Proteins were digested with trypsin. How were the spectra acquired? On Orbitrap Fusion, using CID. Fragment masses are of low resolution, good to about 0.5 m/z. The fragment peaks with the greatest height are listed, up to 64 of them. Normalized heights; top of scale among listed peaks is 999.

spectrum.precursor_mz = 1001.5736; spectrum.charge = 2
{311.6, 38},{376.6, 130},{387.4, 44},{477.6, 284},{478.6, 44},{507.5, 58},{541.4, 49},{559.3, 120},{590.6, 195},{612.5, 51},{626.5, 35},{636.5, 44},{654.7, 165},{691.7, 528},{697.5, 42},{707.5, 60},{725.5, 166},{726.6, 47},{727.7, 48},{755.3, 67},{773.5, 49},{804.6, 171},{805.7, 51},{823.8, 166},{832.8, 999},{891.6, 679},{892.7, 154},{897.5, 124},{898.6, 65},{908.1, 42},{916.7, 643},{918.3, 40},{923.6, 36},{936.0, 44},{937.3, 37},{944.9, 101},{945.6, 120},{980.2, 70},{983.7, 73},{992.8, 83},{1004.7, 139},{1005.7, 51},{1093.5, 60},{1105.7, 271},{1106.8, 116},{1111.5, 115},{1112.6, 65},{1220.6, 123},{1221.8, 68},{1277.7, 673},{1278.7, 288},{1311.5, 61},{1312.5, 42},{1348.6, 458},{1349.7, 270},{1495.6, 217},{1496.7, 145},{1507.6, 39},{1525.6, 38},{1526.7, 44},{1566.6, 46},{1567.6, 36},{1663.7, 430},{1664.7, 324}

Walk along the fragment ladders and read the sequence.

Precursor record: m/z 1001.5736 | charge 2+ | neutral mass 2001.133 Da.

For the y series, read from the C-terminus and start from water plus a proton (19.018):
y1 376.6: +357.6 = K(+229.16)
y2 477.6: +101.0 = T
y3 590.6: +113.0 = L/I
y4 691.7: +101.1 = T
y5 804.6: +112.9 = L/I
y6 891.6: +87.0 = S
y7 1004.7: +113.1 = L/I
y8 1105.7: +101.0 = T
y9 1220.6: +114.9 = D
y10 1277.7: +57.1 = G
y11 1348.6: +70.9 = A
y12 1495.6: +147.0 = F
y14 1663.7: +168.1 = a gap (could be A + P, in either order)
Taking the last y ion from MH+ leaves 338.4 = unidentified residues

Reading the b ions from the N-terminus, with a proton (1.007) as the start:
b? 507.5: +506.5 = unidentified residues
b? 654.7: +147.2 = F
b? 725.5: +70.8 = A
b? 897.5: +172.0 = a gap (could be A + T, or D + G, in either order)
b? 1111.5: +214.0 = a gap (could be D + V, or L/I + T, in either order)

Reading, N- to C-terminus: <gap 338.4><gap 168.1>FAGDTLSLTLTK(+229.16) (unresolved stretches are given as masses). Any L could be I.

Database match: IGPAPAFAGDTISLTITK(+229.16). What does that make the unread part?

- IGPA: calculated 338.195, observed 338.4
- PA: calculated 168.090, observed 168.1
The whole peptide comes to 2001.135 Da, against 2001.133 measured.

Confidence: confident
Fragment assignments: 376.6 y1; 477.6 y2; 590.6 y3; 691.7 y4; 804.6 y5; 891.6 y6; 1004.7 y7; 1105.7 y8; 1220.6 y9; 1277.7 y10; 1348.6 y11; 1495.6 y12; 1663.7 y14; 832.8 y14²⁺; 916.7 y16²⁺; 944.9 y17²⁺; 507.5 b6; 654.7 b7; 725.5 b8; 897.5 b10; 1111.5 b12; 636.5 b7-H2O; 707.5 b8-H2O; 1093.5 b12-H2O; 626.5 a7; 697.5 a8; 992.8 prec-H2O²⁺; 478.6 y2 isotope; 726.6 b8 isotope; 805.7 y5 isotope; 892.7 y6 isotope; 898.6 b10 isotope; 1005.7 y7 isotope; 1106.8 y8 isotope; 1112.6 b12 isotope; 1221.8 y9 isotope; 1278.7 y10 isotope; 1349.7 y11 isotope; 1496.7 y12 isotope; 1664.7 y14 isotope